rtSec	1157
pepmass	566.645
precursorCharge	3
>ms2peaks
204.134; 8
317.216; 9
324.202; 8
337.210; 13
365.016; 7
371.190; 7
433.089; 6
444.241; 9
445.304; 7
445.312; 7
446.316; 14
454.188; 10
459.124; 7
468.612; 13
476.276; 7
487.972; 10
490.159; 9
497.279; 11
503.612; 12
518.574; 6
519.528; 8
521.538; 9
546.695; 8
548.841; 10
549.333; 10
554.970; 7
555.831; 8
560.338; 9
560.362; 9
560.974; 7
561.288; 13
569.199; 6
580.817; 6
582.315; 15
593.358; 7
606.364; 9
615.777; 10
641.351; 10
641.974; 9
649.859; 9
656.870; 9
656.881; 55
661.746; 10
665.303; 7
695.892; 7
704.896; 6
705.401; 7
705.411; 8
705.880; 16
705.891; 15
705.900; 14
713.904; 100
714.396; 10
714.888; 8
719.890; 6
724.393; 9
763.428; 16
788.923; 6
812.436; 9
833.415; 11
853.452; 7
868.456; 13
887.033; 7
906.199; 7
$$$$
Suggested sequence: GDVNTDRPGLLDLKGK
P(correct): 0.99
Competing matches: nothing close
Mods: none | Elemental formula: C72H124N22O25 | Bond coverage: 9 of 15 | Species: Mus musculus
Assignments:
y13++	713.904
y12++	656.881
y14++	763.428
y6++	337.210
b11-NH3++	561.288
y10++	548.841
y15-NH3++	812.436
y11++	606.364
y5	560.338
y2	204.134
precursor-NH3+++	560.974
y13-NH3++	705.401
y4	445.312
y13-H2O++	704.896

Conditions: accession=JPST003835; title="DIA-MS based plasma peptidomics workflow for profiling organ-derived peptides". This sample is of Mus musculus origin. The study builds a DIA-MS peptidomics workflow for mouse plasma, using organ-derived peptides to make empirical spectral libraries. Peptide extracts from plasma and eleven organs were acquired by DDA and DIA, used to build libraries, and then applied to plasma DIA data. Sample conditions: material: plasma; extract: endogenous peptide extract. Enzyme field: none; sample not digested. Measured on timsTOF HT.